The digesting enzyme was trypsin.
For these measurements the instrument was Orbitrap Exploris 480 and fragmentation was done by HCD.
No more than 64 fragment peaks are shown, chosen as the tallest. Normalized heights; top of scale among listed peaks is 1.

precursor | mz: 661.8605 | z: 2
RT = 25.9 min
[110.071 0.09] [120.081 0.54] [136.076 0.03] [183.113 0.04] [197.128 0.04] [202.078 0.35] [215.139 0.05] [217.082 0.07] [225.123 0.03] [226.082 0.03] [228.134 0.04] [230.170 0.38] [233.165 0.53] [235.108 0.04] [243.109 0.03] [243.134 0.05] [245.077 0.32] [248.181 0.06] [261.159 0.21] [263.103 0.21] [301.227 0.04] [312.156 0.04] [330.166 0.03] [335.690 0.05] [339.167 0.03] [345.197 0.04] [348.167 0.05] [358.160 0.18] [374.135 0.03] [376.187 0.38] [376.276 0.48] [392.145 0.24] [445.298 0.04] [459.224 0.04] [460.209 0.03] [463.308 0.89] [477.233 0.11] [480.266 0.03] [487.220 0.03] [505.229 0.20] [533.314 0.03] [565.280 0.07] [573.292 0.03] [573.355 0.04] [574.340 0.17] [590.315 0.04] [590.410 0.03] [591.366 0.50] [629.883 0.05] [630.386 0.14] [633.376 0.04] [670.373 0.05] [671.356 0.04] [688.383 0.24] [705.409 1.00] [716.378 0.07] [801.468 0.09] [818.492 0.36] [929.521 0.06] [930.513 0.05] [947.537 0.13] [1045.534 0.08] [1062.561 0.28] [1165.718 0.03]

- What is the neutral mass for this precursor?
  Mass (neutral) 1321.706 Da, computed as (m/z − 1.00728) × 2.

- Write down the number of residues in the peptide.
  The peptide has 9 residues.

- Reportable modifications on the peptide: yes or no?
  Yes. Modification list: a TMT 6/10/11-plex tag on K9.

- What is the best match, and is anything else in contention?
  1. LFDELNQSK(tmt) - 99%

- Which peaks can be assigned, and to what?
  120.081 is immonium F, 215.139 is internal EL-CO, 217.082 is internal DE-CO, 225.123 is internal EL-H2O, 228.134 is internal LN, 230.170 is intact tag, 233.165 is a2, 235.108 is internal FD-CO, 243.109 is internal NQ, 243.134 is internal EL, 245.077 is internal DE, 261.159 is b2, 263.103 is internal FD, 358.160 is internal DEL, 374.135 is internal FDE-H2O, 376.187 is b3, 376.276 is y1, 392.145 is internal FDE, 445.298 is y2-H2O, 463.308 is y2, 477.233 is a4, 487.220 is b4-H2O, 505.229 is b4, 573.355 is y3-H2O, 574.340 is y3-NH3, 591.366 is y3, 688.383 is y4-NH3, 705.409 is y4, 801.468 is y5-NH3, 818.492 is y5, 929.521 is y6-H2O, 930.513 is y6-NH3, 947.537 is y6, 1045.534 is y7-NH3, 1062.561 is y7

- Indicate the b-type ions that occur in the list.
  b2, b3 and b4.

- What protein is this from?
  Pyridoxal phosphate homeostasis protein (EU348_21550, A0A411DT85, Chryseobacterium indologenes), residues 173 to 181.

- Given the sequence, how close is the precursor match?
  The calculated m/z equals 661.8613; accordingly, the error equals -1.2 ppm.